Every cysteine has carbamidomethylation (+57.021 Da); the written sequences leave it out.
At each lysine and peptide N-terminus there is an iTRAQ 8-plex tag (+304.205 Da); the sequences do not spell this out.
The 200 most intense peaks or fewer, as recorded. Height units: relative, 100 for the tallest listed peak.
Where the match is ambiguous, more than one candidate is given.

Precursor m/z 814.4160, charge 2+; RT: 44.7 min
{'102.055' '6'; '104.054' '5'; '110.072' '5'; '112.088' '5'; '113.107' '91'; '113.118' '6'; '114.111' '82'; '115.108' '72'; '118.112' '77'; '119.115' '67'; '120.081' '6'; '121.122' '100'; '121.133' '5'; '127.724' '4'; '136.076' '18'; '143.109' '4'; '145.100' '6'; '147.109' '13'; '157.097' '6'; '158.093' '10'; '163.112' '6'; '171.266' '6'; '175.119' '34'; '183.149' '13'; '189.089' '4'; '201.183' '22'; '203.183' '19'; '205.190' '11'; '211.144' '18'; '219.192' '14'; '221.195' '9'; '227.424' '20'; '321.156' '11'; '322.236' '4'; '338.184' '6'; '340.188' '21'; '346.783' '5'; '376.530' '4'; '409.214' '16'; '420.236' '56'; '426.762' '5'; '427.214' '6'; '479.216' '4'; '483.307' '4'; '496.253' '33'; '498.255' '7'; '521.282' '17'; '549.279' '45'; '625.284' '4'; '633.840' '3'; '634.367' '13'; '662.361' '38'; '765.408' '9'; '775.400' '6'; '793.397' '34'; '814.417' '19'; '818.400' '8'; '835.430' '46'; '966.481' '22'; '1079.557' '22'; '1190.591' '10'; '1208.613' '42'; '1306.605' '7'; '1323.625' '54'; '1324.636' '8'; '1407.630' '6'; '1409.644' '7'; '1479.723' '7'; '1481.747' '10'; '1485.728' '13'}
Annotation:
102.06: imm E
104.05: imm M
112.09: imm R-NH3
113.11: reporter
113.12: reporter
114.11: reporter
115.11: reporter
118.11: reporter
119.12: reporter
121.12: reporter
136.08: imm Y
158.09: y1-NH3
175.12: y1
183.15: PL-CO internal
211.14: PL internal
321.16: y2-NH3
338.18: y2
340.19: PLE internal
409.21: y3
420.24: b1
479.22: y4-NH3
496.25: y4
498.26: PLESA internal
521.28: a2
549.28: b2
625.28: y5
634.37: a3
662.36: b3
765.41: a4
775.40: b4-H2O
793.40: b4
814.42: precursor^2
818.40: y7-NH3
835.43: y7
966.48: y8
1079.56: y9
1190.59: y10-H2O
1208.61: y10
Shortlist:
* DELMPLESAYR	confident, 99%
Formula: C64[13C]7H114N17[15N]O23S; Error: -3.4 ppm; Cleavages seen: 9 of 10; Precursor neutral mass: 1626.817 Da; Order not fixed by the main ion series: P5-L6

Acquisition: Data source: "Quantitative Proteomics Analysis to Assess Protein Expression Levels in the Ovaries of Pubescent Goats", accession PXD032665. Sample: Capra hircus. Experimental condition: strain: Anhui white goat; material: ovary; itraq mix: prepubertal and pubertal ovaries. Digestion of the proteins employed trypsin. Instrument | Q Exactive HF.